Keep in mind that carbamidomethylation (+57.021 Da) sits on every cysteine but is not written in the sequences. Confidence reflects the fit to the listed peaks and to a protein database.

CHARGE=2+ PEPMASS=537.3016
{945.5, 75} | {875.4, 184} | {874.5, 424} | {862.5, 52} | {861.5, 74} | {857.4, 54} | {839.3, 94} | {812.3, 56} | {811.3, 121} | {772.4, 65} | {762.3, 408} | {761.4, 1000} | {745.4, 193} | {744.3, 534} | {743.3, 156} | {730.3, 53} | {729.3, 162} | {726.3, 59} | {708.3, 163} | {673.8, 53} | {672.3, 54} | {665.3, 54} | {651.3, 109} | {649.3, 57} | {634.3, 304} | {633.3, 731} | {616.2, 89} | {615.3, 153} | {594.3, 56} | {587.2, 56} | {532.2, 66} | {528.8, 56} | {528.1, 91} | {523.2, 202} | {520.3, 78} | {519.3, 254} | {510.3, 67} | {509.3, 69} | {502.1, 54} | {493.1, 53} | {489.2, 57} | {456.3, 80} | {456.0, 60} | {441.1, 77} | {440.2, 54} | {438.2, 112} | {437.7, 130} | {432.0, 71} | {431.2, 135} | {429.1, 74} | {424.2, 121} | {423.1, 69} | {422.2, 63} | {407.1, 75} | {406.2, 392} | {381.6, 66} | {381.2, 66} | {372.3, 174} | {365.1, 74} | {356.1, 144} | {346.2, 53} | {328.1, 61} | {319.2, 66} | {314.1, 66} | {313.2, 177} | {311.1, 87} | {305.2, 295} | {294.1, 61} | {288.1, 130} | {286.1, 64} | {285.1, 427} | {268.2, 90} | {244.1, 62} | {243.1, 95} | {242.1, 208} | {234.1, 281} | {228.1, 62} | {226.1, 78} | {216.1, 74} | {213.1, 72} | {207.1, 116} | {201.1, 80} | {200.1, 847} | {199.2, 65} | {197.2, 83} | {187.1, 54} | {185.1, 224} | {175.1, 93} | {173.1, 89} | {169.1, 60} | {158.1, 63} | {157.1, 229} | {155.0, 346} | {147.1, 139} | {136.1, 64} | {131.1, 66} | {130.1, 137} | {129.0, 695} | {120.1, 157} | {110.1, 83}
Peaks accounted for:
147.1 y1
234.1 y2
305.2 y3
406.2 y4
519.3 y5
633.3 y6
761.4 y7
381.2 y7^2+
874.5 y8
437.7 y8^2+
945.5 y9
129.0 b2
200.1 b3
313.2 b4
441.1 b5
216.1 y2-H2O
288.1 y3-NH3
423.1 b5-H2O
424.2 b5-NH3
651.3 b7-NH3
285.1 a4
528.1 precursor-H2O^2+
407.1 y4 13C
520.3 y5 13C
634.3 y6 13C
762.3 y7 13C
875.4 y8 13C
Interpretation: AGALQNLTASK
Certainty: very strong
Also possible: n/a
Molecular formula: C45H80N14O16
Calculated mass: 1072.5877 Da
Share of listed intensity explained: 51%
Species: Homo sapiens
Neutral mass: 1072.589 Da
Peptide ends: one end was not made by the enzyme
Stretches of unproven order: A1-G2

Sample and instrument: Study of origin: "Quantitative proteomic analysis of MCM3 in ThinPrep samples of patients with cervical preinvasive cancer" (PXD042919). Organism: Homo sapiens. Pilot clinical proteomics study testing whether proteins measured in residual ThinPrep cervical cytology samples (notably MCM3 and EVPL) can discriminate women with no lesion (NILM), ASC-US and low-grade lesion or worse (≥LSIL). These runs are the label-free DDA shotgun analyses of individual patient ThinPrep samples, measured in monthly batches on two Orbitrap instruments; targeted PRM was used for quantification. Sample conditions: material: cervical cytology cells (ThinPrep liquid-based sample); method: Orbitrap Fusion Lumos, DDA. Proteolytic enzyme: trypsin. The fragment scans are low resolution (about ±0.5 m/z).